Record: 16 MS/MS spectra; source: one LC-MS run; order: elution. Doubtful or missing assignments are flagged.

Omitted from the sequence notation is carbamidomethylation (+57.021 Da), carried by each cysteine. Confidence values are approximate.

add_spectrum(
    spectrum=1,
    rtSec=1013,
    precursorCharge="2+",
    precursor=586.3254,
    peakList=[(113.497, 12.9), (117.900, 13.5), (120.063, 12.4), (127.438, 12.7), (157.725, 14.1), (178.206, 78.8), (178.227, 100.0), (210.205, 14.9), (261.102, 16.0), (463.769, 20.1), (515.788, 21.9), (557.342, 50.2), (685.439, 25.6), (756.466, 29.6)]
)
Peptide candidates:
* AASGEAKPK[+114.0429]AK	80%
* AASGEAKPKAK[+114.0429]	10%
Explained peaks, taking the likeliest candidate: 557.342 -> y(4); 685.439 -> y(5); 756.466 -> y(6)

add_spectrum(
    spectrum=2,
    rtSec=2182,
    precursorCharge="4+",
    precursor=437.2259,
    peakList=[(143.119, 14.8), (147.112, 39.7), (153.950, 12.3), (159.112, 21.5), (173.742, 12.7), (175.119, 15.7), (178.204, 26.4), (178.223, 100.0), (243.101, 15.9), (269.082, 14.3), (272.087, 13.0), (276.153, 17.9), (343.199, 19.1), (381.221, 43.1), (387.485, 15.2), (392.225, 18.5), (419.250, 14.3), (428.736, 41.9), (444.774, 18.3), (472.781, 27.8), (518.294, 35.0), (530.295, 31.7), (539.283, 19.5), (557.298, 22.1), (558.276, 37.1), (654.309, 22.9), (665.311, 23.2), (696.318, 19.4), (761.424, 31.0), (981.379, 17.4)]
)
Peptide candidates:
* KWQDEDGK[+114.0429]KQLEK	45%
* KWQDEDGKK[+114.0429]QLEK	40%
Protein: Large ribosomal subunit protein uL3 (RPL3, P39023)
Explained peaks, taking the likeliest candidate: 147.112 -> y(1); 276.153 -> y(2); 472.781 -> y(7)^2; 530.295 -> y(8)^2; 558.276 -> b(4)

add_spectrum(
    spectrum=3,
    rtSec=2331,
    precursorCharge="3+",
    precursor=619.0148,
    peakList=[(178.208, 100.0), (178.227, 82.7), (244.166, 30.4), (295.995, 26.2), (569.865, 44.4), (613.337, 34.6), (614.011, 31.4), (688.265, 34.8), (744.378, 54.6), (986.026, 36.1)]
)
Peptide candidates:
* KKQIEELK[+114.0429]GQEVSPK	35%
* K[+114.0429]KQIEELKGQEVSPK	15%
* KK[+114.0429]QIEELKGQEVSPK	5%
Explained peaks, taking the likeliest candidate: 244.166 -> y(2); 613.337 -> parent-NH3^3; 744.378 -> y(7)

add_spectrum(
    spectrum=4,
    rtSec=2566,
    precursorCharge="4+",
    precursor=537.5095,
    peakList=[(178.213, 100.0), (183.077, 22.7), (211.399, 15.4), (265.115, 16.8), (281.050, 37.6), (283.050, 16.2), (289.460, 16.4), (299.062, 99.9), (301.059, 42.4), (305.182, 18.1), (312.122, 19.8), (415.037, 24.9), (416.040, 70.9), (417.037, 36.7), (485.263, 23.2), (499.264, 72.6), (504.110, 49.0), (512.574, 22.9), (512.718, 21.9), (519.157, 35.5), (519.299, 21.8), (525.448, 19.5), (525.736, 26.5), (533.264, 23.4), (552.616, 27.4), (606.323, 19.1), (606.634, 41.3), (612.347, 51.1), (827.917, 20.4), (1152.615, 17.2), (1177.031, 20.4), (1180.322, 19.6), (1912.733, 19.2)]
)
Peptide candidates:
* EAEYSDK[+114.0429]HGQYLIGHGTK	90%
Share of listed intensity explained: 23%
Backbone bonds with an ion: 5 of 17
Protein: Ephrin type-B receptor 4 (EPHB4, P54760)
Residues the ladder does not order: E1-E3, S5-L12, G14-H15, G16-K18
Explained peaks: 183.077 -> b(2)-H2O; 305.182 -> y(3); 312.122 -> b(3)-H2O; 499.264 -> y(5); 606.634 -> y(15)^3; 612.347 -> y(6); 827.917 -> y(14)^2

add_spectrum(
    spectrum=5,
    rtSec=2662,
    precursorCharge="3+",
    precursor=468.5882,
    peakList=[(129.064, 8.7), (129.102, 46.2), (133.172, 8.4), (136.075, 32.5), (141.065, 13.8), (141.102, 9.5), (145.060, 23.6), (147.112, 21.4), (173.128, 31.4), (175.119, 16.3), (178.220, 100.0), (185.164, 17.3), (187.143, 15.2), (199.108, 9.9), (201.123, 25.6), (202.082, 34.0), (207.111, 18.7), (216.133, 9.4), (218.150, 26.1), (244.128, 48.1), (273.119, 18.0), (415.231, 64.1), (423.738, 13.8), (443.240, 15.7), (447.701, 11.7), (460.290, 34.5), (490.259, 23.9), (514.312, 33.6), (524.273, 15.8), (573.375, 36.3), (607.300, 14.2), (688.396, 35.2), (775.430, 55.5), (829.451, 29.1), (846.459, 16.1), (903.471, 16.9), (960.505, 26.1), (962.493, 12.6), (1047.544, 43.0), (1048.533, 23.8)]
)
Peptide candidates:
* SGVISGGASDLK[+114.0429]AK	99%
Share of listed intensity explained: 52%
Backbone bonds with an ion: 11 of 13
Protein: Structural maintenance of chromosomes protein 1A (SMC1A, Q14683)
Residues the ladder does not order: S1-G2
Explained peaks: 129.064 -> int GA; 129.102 -> y(1)-H2O; 145.060 -> b(2); 147.112 -> y(1); 201.123 -> y(2)-NH3; 202.082 -> int SGG; 216.133 -> a(3); 218.150 -> y(2); 244.128 -> b(3); 273.119 -> int SGGA; 423.738 -> y(7)^2; 443.240 -> y(8)-H2O^2; 460.290 -> y(3); 524.273 -> y(10)^2; 573.375 -> y(4); 688.396 -> y(5); 775.430 -> y(6); 846.459 -> y(7); 960.505 -> y(9); 1047.544 -> y(10)

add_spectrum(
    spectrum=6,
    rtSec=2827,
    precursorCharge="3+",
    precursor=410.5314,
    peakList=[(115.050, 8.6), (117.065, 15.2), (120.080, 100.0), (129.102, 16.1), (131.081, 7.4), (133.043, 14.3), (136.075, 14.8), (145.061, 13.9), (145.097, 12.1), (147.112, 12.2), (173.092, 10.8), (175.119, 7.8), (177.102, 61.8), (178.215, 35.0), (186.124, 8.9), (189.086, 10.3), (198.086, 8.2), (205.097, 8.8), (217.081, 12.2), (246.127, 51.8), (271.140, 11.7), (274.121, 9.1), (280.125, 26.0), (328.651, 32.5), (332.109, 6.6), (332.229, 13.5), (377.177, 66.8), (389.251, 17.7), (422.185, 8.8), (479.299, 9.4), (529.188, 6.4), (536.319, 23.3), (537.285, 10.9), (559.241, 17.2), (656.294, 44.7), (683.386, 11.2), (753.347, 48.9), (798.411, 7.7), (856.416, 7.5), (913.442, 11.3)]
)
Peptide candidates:
* GSATDDFFK[+114.0429]K	99%
Share of listed intensity explained: 32%
Backbone bonds with an ion: 7 of 9
Protein: Epidermal growth factor receptor substrate 15-like 1 (EPS15L1, Q9UBC2)
Residues the ladder does not order: G1-S2, A3-T4
Explained peaks: 117.065 -> a(2); 120.080 -> imm. F; 129.102 -> y(1)-H2O; 145.061 -> b(2); 147.112 -> y(1); 198.086 -> b(3)-H2O; 332.109 -> int TDD; 389.251 -> y(2); 529.188 -> b(6)-H2O; 536.319 -> y(3); 537.285 -> int FFK[+114.0429]; 683.386 -> y(4); 798.411 -> y(5); 913.442 -> y(6)

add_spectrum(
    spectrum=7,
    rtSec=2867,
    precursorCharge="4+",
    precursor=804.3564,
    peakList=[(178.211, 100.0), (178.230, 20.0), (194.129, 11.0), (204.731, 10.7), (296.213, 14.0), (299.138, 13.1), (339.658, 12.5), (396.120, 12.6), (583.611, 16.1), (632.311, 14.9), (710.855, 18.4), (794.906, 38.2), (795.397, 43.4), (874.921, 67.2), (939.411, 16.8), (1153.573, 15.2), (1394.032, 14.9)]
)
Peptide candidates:
* GGAGNTSTSCGDSNSICPAPSTMSKAEEAK[+114.0429]K	30%
* GGAGNTSTSCGDSNSICPAPSTMSK[+114.0429]AEEAKK	20%
* GGAGNTSTSCGDSNSICPAPSTMSKAEEAKK[+114.0429]	10%
Explained peaks, taking the likeliest candidate: 583.611 -> y(15)^3; 632.311 -> int PSTMSK; 710.855 -> y(12)^2; 794.906 -> y(14)^2; 874.921 -> y(15)^2

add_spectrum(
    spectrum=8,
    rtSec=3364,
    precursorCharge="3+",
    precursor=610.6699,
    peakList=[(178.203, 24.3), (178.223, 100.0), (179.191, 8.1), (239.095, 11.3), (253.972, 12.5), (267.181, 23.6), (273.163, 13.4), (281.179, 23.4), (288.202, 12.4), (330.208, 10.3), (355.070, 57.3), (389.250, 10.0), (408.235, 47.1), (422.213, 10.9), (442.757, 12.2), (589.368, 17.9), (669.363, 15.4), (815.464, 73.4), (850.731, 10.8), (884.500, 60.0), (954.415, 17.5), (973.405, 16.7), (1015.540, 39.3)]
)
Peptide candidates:
* LPRPPPPEMPESLK[+114.0429]K	85%
Share of listed intensity explained: 45%
Backbone bonds with an ion: 5 of 14
Protein: Solute carrier family 25 member 3 (SLC25A3, Q00325)
Residues the ladder does not order: L1-P5, P6-E8, P10-E11, S12-L13, K14-K15
Explained peaks: 281.179 -> b(5)^2; 389.250 -> y(2); 408.235 -> y(6)^2; 442.757 -> b(8)^2; 589.368 -> y(4); 815.464 -> y(6); 884.500 -> b(8); 1015.540 -> b(9)

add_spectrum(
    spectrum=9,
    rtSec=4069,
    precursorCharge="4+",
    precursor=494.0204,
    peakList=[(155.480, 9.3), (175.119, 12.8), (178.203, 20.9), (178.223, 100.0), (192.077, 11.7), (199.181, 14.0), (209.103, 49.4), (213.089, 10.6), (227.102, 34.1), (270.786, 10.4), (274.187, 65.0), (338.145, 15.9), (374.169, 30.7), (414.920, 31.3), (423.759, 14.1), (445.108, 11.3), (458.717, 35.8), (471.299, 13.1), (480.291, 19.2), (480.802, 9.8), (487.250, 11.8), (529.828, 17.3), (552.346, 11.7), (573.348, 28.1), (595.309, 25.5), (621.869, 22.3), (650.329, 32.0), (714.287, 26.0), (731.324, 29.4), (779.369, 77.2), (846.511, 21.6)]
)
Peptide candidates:
* PEFLEDPSVLTK[+114.0429]DKLK	50%
* PEFLEDPSVLTKDK[+114.0429]LK	45%
Protein: Lamina-associated polypeptide 2, isoform alpha (TMPO, P42166)
Explained peaks, taking the likeliest candidate: 227.102 -> b(2); 374.169 -> b(3); 414.920 -> y(10)^3; 423.759 -> y(6)^2; 471.299 -> y(7)-H2O^2; 480.291 -> y(7)^2; 487.250 -> b(4); 529.828 -> y(8)^2; 573.348 -> y(9)^2; 621.869 -> y(10)^2; 731.324 -> b(6); 846.511 -> y(6)

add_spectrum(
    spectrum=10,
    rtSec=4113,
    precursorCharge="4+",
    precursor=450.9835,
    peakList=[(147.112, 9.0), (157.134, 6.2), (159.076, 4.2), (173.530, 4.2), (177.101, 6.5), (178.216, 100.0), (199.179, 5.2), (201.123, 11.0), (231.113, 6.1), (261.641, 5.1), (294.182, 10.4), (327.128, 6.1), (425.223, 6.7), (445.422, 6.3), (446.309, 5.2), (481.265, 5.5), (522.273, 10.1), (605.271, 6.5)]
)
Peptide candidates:
* EFALK[+114.0429]HLPNDPMFK	90%
Share of listed intensity explained: 19%
Backbone bonds with an ion: 4 of 13
Protein: Citrate synthase, mitochondrial (CS, O75390)
Residues the ladder does not order: E1-D10
Explained peaks: 147.112 -> y(1); 261.641 -> y(4)^2; 294.182 -> y(2); 425.223 -> y(3); 522.273 -> y(4)

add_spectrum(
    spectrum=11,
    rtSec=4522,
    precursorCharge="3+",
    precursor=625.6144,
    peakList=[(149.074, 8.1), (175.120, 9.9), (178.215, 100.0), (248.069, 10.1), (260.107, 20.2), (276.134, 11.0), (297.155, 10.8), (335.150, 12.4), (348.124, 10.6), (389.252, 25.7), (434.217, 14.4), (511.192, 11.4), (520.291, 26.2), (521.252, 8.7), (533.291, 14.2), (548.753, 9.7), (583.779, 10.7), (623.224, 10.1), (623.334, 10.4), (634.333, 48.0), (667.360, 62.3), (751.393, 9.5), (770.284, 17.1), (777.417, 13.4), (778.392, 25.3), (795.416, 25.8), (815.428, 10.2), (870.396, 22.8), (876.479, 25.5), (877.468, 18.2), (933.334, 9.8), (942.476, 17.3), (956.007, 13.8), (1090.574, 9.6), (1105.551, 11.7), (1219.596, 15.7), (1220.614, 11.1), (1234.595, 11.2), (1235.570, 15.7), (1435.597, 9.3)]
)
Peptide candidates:
* MQYSMEYFQFMK[+114.0429]K	80%
* MQYSMEYFQFMKK[+114.0429]	15%
Protein: Ubiquitin carboxyl-terminal hydrolase 9X (USP9X, Q93008)
Explained peaks, taking the likeliest candidate: 260.107 -> b(2); 348.124 -> int SME; 389.252 -> y(2); 520.291 -> y(3); 521.252 -> int FMK[+114.0429]; 667.360 -> y(4); 770.284 -> b(6); 778.392 -> y(5)-NH3; 795.416 -> y(5); 1105.551 -> y(7); 1234.595 -> y(8)

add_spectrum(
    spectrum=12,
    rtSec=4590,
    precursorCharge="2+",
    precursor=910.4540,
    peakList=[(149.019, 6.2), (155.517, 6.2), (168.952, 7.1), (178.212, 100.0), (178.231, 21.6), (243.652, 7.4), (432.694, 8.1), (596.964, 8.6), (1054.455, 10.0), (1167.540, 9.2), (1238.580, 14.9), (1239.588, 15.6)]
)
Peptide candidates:
* K[+114.0429]PLEALYGYDYFAR	60%
Explained peaks: 1054.455 -> y(8); 1167.540 -> y(9); 1238.580 -> y(10); 1239.588 -> y(10) 13C

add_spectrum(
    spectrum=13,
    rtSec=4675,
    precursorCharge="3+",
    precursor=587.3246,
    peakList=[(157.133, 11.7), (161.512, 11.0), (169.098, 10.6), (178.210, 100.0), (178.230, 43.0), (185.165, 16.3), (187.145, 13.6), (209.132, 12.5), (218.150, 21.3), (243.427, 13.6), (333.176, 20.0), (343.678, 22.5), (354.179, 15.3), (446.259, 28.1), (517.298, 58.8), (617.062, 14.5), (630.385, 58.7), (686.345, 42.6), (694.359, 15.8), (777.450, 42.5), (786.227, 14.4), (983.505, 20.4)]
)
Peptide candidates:
* LQK[+114.0429]ALEDAFLAIDAK	90%
Share of listed intensity explained: 41%
Backbone bonds with an ion: 6 of 14
Protein: Protein phosphatase 1G (PPM1G, O15355)
Residues the ladder does not order: L1-A8, A14-K15
Explained peaks: 218.150 -> y(2); 333.176 -> y(3); 446.259 -> y(4); 517.298 -> y(5); 630.385 -> y(6); 777.450 -> y(7); 983.505 -> b(8)

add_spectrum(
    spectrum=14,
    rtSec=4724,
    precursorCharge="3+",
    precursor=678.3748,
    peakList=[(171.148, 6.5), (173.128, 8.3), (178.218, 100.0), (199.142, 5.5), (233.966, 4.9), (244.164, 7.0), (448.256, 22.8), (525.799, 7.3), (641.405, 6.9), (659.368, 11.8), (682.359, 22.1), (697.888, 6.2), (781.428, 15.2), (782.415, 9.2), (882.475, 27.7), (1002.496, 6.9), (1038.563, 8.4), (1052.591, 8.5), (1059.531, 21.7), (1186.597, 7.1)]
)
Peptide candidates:
* VVK[+114.0429]VTPNEGLTVSFPFGK	90%
Share of listed intensity explained: 39%
Backbone bonds with an ion: 8 of 17
Protein: Protein RRP5 homolog (PDCD11, Q14690)
Residues the ladder does not order: K3-T5, P6-E8, S13-F14, P15-K18
Explained peaks: 171.148 -> a(2); 199.142 -> b(2); 448.256 -> y(4); 641.405 -> b(5); 682.359 -> y(6); 781.428 -> y(7); 882.475 -> y(8); 1038.563 -> b(9); 1052.591 -> y(10)

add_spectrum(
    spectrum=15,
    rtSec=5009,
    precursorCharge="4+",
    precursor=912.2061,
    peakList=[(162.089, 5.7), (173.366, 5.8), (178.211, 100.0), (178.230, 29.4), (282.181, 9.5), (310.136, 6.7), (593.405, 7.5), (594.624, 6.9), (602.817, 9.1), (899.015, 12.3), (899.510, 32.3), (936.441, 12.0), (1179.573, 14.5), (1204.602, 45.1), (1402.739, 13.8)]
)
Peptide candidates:
* ISK[+114.0429]INSNYEFCDTYPAIIVVPTSVKDDDLSK	60%
Explained peaks: 282.181 -> int PAI; 593.405 -> int PAIIVV; 602.817 -> y(11)^2; 899.015 -> y(17)^2; 1204.602 -> y(11); 1402.739 -> y(13)

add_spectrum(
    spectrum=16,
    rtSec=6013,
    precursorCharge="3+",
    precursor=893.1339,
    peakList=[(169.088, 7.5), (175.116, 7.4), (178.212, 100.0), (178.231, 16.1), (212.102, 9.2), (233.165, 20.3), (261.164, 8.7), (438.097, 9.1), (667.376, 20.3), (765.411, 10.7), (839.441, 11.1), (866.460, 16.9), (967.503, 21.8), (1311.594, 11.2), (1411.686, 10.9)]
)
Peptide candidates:
* IFPIK[+114.0429]DVPLETDDLTTWLYQR	90%
Share of listed intensity explained: 42%
Backbone bonds with an ion: 6 of 20
Protein: Acyl-CoA:lysophosphatidylglycerol acyltransferase 1 (LPGAT1, Q92604)
Residues the ladder does not order: I1-F2, P3-E10, T11-L14, W17-Q20
Explained peaks: 175.116 -> y(1); 233.165 -> a(2); 261.164 -> b(2); 667.376 -> int PIK[+114.0429]DV; 765.411 -> y(5); 866.460 -> y(6); 967.503 -> y(7); 1411.686 -> y(11)

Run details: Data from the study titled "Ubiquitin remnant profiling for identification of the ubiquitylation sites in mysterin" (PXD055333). Sampled organism(s): Homo sapiens. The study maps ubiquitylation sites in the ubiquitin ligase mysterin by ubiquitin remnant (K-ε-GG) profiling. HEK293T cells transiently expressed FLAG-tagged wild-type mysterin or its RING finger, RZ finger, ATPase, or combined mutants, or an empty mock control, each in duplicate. Sample conditions: strain: HEK293T; material: cells; genotype: mysterin wild type overexpression; extract: K-ε-GG ubiquitin remnant peptide enrichment. The enzyme used for digestion was trypsin. MS2 spectra: HCD, acquired on Orbitrap Fusion Lumos.